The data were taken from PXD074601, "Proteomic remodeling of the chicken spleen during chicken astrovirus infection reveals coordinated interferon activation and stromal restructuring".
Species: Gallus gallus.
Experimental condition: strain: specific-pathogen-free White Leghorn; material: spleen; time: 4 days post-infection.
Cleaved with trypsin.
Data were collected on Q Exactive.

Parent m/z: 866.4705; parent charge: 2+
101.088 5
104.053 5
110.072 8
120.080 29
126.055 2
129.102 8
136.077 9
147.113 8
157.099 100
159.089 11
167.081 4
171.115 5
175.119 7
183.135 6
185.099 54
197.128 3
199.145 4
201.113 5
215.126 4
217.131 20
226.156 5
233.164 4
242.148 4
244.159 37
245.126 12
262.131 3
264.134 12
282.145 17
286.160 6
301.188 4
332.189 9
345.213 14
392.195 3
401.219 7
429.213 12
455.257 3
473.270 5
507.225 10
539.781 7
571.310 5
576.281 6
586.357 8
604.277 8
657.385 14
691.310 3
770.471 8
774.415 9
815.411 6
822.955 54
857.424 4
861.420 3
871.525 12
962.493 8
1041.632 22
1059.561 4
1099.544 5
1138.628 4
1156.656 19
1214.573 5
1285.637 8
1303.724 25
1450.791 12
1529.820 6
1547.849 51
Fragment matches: 157.099 [a2], 822.955 [y15^2], 1547.849 [y14], 120.080 [imm. F], 1303.724 [y12], 1041.632 [y10], 1156.656 [y11], 282.145 [b3], 345.213 [y3], 657.385 [y6], 429.213 [b4], 871.525 [y8], 1450.791 [y13], 245.126 [internal PF], 264.134 [b3-H2O], 507.225 [internal PFFD], 147.113 [y1], 586.357 [y5], 129.102 [y1-H2O], 604.277 [internal PPFFD], 770.471 [y7], 401.219 [a4], 1529.820 [y14-H2O], 576.281 [b5], 171.115 [internal GL], 473.270 [y4], 226.156 [y2-H2O], 242.148 [internal LQ], 167.081 [b2-H2O], 861.420 [b8], 392.195 [internal PFF], 691.310 [b6], 455.257 [y4-H2O]
Rank 1: SPPFFDGLTLALQTPK
Chance of being right: 99%
Modifications: none; Chemical formula: C82H126N18O23; Monoisotopic mass: 1730.9243 Da; Matched intensity: 65%; Bond coverage: 13 of 15; Species: Gallus gallus; Precursor neutral mass: 1730.926 Da; Order taken from the database: G7-L8, T14-P15